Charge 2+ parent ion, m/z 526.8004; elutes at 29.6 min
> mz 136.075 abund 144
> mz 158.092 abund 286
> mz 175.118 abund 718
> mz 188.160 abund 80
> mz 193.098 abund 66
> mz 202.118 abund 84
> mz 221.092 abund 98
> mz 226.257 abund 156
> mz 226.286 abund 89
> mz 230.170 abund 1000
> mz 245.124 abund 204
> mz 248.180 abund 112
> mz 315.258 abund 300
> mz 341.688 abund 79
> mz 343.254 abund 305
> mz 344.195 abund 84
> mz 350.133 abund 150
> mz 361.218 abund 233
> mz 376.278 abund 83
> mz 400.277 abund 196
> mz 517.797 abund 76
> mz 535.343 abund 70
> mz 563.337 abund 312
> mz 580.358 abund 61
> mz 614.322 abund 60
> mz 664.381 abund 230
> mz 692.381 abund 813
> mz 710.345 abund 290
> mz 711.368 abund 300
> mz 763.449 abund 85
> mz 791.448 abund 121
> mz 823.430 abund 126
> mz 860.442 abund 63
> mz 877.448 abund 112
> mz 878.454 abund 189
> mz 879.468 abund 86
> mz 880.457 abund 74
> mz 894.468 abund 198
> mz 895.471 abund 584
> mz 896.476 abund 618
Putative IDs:
#1 (+229.16)-LGYEVSR, confident
Monoisotopic mass: 1051.5865 Da | Precursor mass error: -0.2 ppm | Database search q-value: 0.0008 | Protein: RAB11-binding protein RELCH (RELCH, Q9P260) | Species: Homo sapiens | Order not fixed by the main ion series: none
Marked peaks:
m/z 175.118: y1
m/z 361.218: y3
m/z 710.345: y6
m/z 343.254: b1
m/z 400.277: b2
m/z 563.337: b3
m/z 692.381: b4
m/z 791.448: b5
m/z 158.092: y1-NH3
m/z 245.124: y2-NH3
m/z 344.195: y3-NH3
m/z 315.258: a1
m/z 535.343: a3
m/z 664.381: a4
m/z 763.449: a5
m/z 517.797: precursor-H2O²⁺
m/z 193.098: int(GY-CO)
m/z 221.092: int(GY)
m/z 350.133: int(GYE)
m/z 136.075: Imm-Y
m/z 230.170: cleaved tag

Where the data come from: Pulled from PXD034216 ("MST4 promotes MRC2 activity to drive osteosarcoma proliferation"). Sample organism: Homo sapiens. Recorded for this sample: strain: SaOS-2; material: osteosarcoma cells; tmt mix: MST4 overexpression and empty vector control, three replicates each. The proteins underwent trypsin digestion. Spectra from Orbitrap Fusion, fragmentation method HCD.